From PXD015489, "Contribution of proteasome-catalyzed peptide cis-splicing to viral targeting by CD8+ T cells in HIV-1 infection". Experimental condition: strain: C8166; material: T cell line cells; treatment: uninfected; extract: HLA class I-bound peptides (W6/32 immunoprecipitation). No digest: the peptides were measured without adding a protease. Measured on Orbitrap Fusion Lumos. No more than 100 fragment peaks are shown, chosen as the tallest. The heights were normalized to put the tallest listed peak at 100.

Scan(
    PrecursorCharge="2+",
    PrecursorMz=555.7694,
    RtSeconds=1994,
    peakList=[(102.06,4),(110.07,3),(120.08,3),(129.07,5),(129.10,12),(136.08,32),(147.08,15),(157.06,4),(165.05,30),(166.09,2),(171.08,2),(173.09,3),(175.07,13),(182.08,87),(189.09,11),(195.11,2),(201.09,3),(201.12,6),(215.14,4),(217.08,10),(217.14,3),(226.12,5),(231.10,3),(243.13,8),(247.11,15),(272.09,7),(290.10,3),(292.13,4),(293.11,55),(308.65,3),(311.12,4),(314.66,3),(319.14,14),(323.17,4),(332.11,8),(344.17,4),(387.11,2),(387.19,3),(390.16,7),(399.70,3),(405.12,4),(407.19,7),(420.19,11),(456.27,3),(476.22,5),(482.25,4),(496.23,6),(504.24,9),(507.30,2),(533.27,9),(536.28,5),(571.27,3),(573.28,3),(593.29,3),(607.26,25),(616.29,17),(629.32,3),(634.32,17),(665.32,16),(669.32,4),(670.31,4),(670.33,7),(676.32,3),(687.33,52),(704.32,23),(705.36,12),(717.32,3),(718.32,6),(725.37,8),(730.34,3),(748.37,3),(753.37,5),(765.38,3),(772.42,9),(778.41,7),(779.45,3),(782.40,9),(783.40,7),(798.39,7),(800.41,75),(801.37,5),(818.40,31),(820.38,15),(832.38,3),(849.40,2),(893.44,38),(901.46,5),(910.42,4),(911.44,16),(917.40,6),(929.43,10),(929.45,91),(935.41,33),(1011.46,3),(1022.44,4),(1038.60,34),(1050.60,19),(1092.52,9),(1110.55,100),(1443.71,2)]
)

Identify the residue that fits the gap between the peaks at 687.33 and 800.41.
A difference of 113.08 is observed; it matches leucine or isoleucine (L/I), residue mass 113.08.

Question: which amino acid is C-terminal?
Tyrosine (Y).

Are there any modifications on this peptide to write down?
None to report.

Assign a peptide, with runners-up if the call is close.
  KTEQEALEY 98%

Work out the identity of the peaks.
102.06  Imm-E
136.08  Imm-Y
182.08  y1
293.11  y2-H2O
308.65  b5^2
311.12  y2
344.17  b6^2
616.29  b5
669.32  b6-H2O
670.31  b6-NH3
687.33  b6
772.42  a7
782.40  b7-H2O
800.41  b7
901.46  a8
911.44  b8-H2O
929.45  b8

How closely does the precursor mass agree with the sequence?
The calculated value is m/z 555.7693, and the resulting error is +0.2 ppm.

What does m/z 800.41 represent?
m/z: 800.41 | Ion: b7 | Description: the first 7 residues (KTEQEAL), charge 1+

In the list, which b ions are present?
b5, b6, b7 and b8.

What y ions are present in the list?
y1 and y2.